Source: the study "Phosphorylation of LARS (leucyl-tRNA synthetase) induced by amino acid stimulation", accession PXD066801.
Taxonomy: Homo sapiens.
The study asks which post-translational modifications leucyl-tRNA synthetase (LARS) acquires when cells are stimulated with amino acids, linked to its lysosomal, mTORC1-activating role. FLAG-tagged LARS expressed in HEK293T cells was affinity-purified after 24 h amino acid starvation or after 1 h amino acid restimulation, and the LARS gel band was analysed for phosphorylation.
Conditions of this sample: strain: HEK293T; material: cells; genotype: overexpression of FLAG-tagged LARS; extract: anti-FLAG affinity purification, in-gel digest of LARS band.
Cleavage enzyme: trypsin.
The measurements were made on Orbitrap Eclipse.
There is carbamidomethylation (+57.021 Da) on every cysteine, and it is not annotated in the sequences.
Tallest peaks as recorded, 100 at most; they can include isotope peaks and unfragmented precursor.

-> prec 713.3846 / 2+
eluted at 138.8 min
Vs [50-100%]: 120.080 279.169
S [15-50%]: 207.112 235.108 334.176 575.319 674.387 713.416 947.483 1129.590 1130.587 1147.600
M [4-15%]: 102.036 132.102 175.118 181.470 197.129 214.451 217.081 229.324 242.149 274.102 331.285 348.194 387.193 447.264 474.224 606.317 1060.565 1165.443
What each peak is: 132.102 y1 +L | 279.169 y2 +F | 334.176 b3 +YGL | 447.264 b4 +L | 575.319 b5 +Q | 674.387 b6 +V | 947.483 b9 +SEG | 1060.565 b10 +L | 1147.600 b11 +S | 348.194 y3-H2O | 1129.590 b11-H2O | 207.112 int(SF-CO) | 217.081 int(SE) | 235.108 int(SF) | 242.149 int(LQ) | 274.102 int(SEG) | 120.080 immonium F | 1130.587 b11-H2O M+1
Ranking:
1. YGLLQVSEGLSFL (confidence 99%)
PTMs: none
Formula: C67H104N14O20
Theoretical neutral mass: 1424.7551 Da
Precursor error: -0.3 ppm
Share of listed intensity explained: 75%
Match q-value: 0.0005
Protein's organism: Homo sapiens
Observed mass: 1424.755 Da
Peptide ends: one end was not made by the enzyme